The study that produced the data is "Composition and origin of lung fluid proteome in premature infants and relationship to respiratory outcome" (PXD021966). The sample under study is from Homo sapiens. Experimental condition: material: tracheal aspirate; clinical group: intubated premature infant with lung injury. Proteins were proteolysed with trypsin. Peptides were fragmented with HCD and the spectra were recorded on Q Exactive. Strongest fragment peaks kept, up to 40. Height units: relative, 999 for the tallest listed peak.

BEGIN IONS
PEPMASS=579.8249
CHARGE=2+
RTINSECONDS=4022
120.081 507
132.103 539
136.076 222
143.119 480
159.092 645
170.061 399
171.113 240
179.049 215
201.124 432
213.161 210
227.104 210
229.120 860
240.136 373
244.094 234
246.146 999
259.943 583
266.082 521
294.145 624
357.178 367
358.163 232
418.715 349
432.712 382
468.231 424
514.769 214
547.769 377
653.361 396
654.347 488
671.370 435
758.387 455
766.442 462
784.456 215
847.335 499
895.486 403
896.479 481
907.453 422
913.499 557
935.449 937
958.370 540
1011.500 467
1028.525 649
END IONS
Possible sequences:
- QKVDSLLENL (90%)
PTMs: none; Monoisotopic mass: 1157.6292 Da; Measured neutral mass: 1157.635 Da
Fragment ions:
246.146 y2
229.120 y2-17
913.499 b8
132.103 y1
654.347 b6-17
896.479 b8-17
766.442 b7-18
671.370 b6
895.486 b8-18
653.361 b6-18
240.136 b2-17
357.178 y3-18
358.163 y3-17
784.456 b7